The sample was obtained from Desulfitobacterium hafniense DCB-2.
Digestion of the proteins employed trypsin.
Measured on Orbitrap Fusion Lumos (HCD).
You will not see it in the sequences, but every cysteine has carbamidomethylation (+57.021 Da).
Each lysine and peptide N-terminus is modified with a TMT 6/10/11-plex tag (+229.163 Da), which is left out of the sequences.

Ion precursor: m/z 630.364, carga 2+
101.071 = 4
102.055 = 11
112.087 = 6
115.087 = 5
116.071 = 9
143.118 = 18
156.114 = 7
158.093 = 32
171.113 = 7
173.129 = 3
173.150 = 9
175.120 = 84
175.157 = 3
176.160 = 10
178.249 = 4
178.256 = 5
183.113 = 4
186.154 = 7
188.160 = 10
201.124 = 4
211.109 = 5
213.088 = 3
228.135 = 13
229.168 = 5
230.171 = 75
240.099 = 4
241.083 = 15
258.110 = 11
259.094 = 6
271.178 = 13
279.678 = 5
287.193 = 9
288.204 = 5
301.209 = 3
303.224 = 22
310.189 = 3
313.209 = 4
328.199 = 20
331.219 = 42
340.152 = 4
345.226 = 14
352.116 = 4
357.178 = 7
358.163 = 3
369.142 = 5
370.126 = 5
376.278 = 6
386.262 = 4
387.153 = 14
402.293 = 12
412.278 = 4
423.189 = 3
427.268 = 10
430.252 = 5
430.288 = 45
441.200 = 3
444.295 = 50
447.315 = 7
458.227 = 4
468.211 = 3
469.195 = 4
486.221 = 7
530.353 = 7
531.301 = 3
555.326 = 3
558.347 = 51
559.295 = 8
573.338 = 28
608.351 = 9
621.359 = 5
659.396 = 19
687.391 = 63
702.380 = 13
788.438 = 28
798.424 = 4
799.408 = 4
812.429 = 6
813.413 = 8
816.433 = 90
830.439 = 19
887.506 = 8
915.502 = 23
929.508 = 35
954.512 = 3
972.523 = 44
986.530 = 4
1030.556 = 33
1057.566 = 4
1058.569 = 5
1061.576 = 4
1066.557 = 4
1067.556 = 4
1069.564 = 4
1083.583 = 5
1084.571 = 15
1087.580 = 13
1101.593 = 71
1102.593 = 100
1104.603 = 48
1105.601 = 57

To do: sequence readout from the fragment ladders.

The precursor at m/z 630.364 with charge 2+ has a neutral mass of 1258.713 Da.

In the y series, reading runs from the C-terminus and begins at water plus a proton (19.018):
y1 175.120: +156.102 = R
y2 288.204: +113.084 = L/I
y3 345.226: +57.022 = G
y4 444.295: +99.069 = V
y5 573.338: +129.043 = E
y6 702.380: +129.042 = E
y7 830.439: +128.059 = Q
y8 929.508: +99.069 = V
From the final y ion to the full peptide (MH+): 330.21 = T with the terminal +229.16

Reading from the N-terminal end, the b series starts at a proton (1.007):
b1 331.219: +330.212 = T with the terminal +229.16
b2 430.288: +99.069 = V
b3 558.347: +128.059 = Q
b4 687.391: +129.044 = E
b5 816.433: +129.042 = E
b6 915.502: +99.069 = V
b7 972.523: +57.021 = G
Beyond the last b ion, up to the whole peptide (MH+, less water): 269.19 = a gap that may be L/I + R (this step gives no order)

The match is TVQEEVGLR (calculated mass 1258.708 Da). The steps do not tell L from I, so the letters chosen there are not shown by the ladders.

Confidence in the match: 0.99
Fragment assignments:
101.071: immonium Q
102.055: immonium E
112.087: immonium R-NH3
143.118: int GL-CO
158.093: y1-NH3
171.113: int GL
175.120: y1
228.135: int VQ
230.171: cleaved tag
240.099: int QE-H2O
241.083: int EE-H2O
258.110: int QE
259.094: int EE
271.178: y2-NH3
288.204: y2
303.224: a1
328.199: y3-NH3
331.219: b1
340.152: int EEV-H2O
345.226: y3
357.178: int VQE
358.163: int EEV
369.142: int QEE-H2O
387.153: int QEE
402.293: a2
412.278: b2-H2O
427.268: y4-NH3
430.288: b2
444.295: y4
486.221: int VQEE
530.353: a3
555.326: y5-H2O
558.347: b3
573.338: y5
621.359: precursor-H2O++
659.396: a4
687.391: b4
702.380: y6
788.438: a5
798.424: b5-H2O
799.408: b5-NH3
812.429: y7-H2O
813.413: y7-NH3
816.433: b5
830.439: y7
887.506: a6
915.502: b6
929.508: y8
954.512: b7-H2O
972.523: b7